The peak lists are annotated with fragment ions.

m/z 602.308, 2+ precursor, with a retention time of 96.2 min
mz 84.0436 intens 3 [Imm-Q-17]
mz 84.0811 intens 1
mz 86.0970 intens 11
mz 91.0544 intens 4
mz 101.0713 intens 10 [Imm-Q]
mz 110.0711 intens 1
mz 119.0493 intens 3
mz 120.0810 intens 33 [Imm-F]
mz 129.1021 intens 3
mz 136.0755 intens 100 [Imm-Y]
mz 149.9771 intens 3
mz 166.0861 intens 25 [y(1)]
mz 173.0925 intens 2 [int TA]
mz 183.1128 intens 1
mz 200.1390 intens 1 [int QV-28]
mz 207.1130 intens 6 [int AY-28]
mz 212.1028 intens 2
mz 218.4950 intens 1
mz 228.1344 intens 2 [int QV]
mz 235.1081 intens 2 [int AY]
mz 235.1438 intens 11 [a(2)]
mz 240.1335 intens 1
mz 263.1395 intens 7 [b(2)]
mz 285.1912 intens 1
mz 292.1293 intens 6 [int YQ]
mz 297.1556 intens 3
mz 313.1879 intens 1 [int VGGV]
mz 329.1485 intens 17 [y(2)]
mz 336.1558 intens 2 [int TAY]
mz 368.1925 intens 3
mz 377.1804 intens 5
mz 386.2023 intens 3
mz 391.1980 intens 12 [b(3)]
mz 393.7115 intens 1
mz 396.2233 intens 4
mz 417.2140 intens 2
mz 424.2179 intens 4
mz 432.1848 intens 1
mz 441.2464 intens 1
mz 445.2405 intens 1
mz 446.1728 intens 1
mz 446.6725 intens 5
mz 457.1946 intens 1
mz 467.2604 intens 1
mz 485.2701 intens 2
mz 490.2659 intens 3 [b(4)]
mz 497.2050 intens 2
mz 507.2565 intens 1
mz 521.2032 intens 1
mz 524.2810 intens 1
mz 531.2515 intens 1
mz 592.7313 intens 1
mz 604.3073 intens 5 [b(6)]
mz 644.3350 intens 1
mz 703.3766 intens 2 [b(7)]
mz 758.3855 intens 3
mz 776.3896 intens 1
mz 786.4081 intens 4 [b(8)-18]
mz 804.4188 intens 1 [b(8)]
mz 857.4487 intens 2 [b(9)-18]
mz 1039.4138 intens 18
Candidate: VYQVGGVTAYF (99%)
Chemical formula: C58H82N12O16
Monoisotopic mass: 1202.5972 Da
Intensity explained: 72%
Backbone bonds with an ion: 8 of 10
Stretches of unproven order: V1-Y2

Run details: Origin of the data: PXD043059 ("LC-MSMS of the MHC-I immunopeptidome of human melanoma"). Sample species: Homo sapiens. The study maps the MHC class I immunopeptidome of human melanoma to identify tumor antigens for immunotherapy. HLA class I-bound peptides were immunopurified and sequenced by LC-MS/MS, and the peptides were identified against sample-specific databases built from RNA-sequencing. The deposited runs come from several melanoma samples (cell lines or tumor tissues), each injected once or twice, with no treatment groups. The sample: extract: MHC class I immunoprecipitated peptides. A protease was not used on the sample before the peptides were measured. Run on orbitrap.